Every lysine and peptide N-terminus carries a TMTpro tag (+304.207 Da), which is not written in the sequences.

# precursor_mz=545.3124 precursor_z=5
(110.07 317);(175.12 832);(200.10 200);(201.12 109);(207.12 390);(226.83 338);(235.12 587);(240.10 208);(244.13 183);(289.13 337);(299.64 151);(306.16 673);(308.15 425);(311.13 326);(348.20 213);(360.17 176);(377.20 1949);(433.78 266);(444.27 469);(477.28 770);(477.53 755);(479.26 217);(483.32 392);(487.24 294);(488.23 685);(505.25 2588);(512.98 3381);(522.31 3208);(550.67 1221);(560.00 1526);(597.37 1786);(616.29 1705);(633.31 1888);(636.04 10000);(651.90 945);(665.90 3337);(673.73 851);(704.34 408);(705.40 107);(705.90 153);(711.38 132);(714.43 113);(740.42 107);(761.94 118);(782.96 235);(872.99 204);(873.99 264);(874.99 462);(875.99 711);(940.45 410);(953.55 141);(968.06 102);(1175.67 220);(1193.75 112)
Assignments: 175.12 y1; 306.16 y2; 377.20 y3; 505.25 y4; 633.31 y5; 704.34 y6; 433.78 b2(2+); 483.32 b3(2+); 1193.75 b5; 597.37 b5(2+); 665.90 b6(2+); 444.27 b6(3+); 714.43 b7(2+); 782.96 b8(2+); 522.31 b8(3+); 560.00 b9(3+); 953.55 b11(2+); 636.04 b11(3+); 673.73 b12(3+); 289.13 y2-17; 360.17 y3-17; 487.24 y4-18; 488.23 y4-17; 616.29 y5-17; 200.10 int. AQ; 207.12 int. HP-28; 235.12 int. HP; 348.20 int. PHI; 479.26 int. HILD; 110.07 imm(H)
Best hit: EKVVEHPHILDIAQQAMR [very strong, 99%]
Molecular formula: C108[13C]14H202N30[15N]4O33S
Monoisotopic mass: 2721.5245 Da
Matched intensity: 75%
Backbone bonds with an ion: 14 of 17
Observed mass: 2721.526 Da

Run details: Proteolysis: trypsin. Recorded on Orbitrap Fusion Lumos.